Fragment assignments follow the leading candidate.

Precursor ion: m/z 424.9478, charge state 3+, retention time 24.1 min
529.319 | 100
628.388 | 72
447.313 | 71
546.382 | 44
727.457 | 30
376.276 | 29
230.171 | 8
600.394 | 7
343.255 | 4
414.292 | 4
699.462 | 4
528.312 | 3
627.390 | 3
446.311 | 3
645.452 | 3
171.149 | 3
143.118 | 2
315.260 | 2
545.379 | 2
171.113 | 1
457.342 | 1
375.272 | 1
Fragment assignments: 376.276 = y1 +K(tmt), 447.313 = y2 +A, 546.382 = y3 +V, 645.452 = y4 +V, 343.255 = b1 +(tmt)-L, 414.292 = b2 +A, 529.319 = b3 +D, 628.388 = b4 +V, 727.457 = b5 +V, 315.260 = a1, 600.394 = a4, 699.462 = a5, 143.118 = int VA-28, 171.113 = int VA, 230.171 = whole tag
Candidate sequences:
1. (tmt)-LADVVVAK(tmt) [0.99]
Elemental formula: C53[13C]8H107N11[15N]2O15 | Precursor error: -0.2 ppm | Matched intensity: 96% | Backbone bonds with an ion: 7 of 7

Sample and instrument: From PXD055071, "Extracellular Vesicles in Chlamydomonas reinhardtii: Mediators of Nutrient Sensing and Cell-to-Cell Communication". Taxonomy: Chlamydomonas reinhardtii. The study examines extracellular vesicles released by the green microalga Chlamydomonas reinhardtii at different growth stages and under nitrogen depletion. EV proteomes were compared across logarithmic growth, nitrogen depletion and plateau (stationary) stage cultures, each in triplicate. The sample: material: extracellular vesicles from culture medium. The digest was prepared with trypsin. Spectra were recorded on Orbitrap Fusion using HCD fragmentation.